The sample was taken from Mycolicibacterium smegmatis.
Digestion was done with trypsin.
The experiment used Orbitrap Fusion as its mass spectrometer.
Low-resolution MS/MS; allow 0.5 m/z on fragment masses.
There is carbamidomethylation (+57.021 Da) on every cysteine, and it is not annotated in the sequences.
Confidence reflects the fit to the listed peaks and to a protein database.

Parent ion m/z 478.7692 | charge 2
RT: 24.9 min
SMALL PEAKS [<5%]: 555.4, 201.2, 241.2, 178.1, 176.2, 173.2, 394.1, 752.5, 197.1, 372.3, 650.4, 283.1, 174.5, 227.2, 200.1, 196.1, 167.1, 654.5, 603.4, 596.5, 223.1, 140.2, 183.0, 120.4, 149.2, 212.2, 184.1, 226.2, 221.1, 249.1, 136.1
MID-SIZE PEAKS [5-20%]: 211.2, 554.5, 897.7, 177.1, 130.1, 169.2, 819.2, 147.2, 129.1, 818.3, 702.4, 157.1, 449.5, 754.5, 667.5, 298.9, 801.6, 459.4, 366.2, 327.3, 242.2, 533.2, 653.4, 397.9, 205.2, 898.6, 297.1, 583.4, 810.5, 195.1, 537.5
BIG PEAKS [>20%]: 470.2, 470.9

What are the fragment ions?
129.1	y1-H2O
130.1	y1-NH3
147.2	y1
177.1	a2
205.2	b2
242.2	y2-H2O
298.9	y6++
459.4	y5
470.2	precursor-H2O++
596.5	y6
653.4	y7
654.5	y7 M+1
752.5	y8
810.5	b9

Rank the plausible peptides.
#1 GFVGHGAALK | firm, 99%

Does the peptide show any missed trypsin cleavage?
The peptide contains none.

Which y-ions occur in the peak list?
y1, y5, y6, y7 and y8.

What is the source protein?
ABC-type quaternary amine transporter (MSMEG_2926, A0QWF7), residues 255 to 264.